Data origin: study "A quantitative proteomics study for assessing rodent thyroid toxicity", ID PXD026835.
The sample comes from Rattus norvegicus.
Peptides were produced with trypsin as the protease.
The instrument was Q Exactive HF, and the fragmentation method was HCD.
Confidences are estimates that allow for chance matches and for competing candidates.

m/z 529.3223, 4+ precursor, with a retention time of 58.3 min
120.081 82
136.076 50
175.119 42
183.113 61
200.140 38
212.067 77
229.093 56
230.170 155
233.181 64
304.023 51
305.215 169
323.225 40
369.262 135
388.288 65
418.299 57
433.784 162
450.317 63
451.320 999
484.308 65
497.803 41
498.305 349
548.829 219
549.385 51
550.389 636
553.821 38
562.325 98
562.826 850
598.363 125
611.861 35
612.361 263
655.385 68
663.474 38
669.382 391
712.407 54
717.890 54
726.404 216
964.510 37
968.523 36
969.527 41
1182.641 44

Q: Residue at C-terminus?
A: The residue is lysine (K).

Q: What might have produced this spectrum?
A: [TMTpro]-K[TMTpro]EEEVNNLVK[TMTpro] (confident)

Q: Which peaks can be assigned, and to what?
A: y1 451.320, y2 550.389, y3 663.474, b1^2+ 369.262, b2^2+ 433.784, b3^2+ 498.305, b4^2+ 562.826, b5^2+ 612.361, b6^2+ 669.382, b7^2+ 726.404, b4-H2O^2+ 553.821, b7-NH3^2+ 717.890, NN internal 229.093, whole tag 305.215

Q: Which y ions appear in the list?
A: y1, y2 and y3.

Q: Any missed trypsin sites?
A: 1, C-terminal to K1.

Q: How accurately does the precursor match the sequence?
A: A theoretical m/z of 529.3214 puts the error at +1.7 ppm.